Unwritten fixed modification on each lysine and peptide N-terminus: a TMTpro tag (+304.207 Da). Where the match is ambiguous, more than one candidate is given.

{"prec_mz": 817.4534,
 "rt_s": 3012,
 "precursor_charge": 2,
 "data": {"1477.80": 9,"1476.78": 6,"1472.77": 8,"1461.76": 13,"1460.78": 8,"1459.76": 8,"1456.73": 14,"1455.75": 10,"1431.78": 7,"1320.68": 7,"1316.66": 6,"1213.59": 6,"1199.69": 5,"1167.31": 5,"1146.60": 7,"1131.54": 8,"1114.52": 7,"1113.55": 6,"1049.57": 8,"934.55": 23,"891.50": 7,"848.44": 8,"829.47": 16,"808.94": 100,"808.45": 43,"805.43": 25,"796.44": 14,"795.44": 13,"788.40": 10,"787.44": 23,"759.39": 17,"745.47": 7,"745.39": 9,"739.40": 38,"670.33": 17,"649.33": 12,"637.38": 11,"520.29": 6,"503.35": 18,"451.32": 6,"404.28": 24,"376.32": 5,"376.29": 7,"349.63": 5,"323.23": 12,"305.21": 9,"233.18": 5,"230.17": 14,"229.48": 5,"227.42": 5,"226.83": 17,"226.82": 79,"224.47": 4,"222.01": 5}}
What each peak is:
305.21	cleaved tag
376.29	a1
404.28	b1
503.35	b2
520.29	y4
649.33	y5
788.40	y6-NH3
805.43	y6
808.45	prec-H2O++
808.94	prec-NH3++
829.47	b5
1113.55	y9-H2O
1114.52	y9-NH3
1213.59	y10-NH3
Likeliest peptide: VVPNDREITMR (high)
Elemental formula: C63[13C]7H121N19[15N]2O21S
Calculated mass: 1632.8942 Da
Precursor error: -1.2 ppm
Share of listed intensity explained: 38%
Backbone bonds with an ion: 5 of 10
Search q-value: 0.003
Measured neutral mass: 1632.892 Da

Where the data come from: The proteins were cleaved with trypsin. Acquired on Orbitrap Fusion Lumos.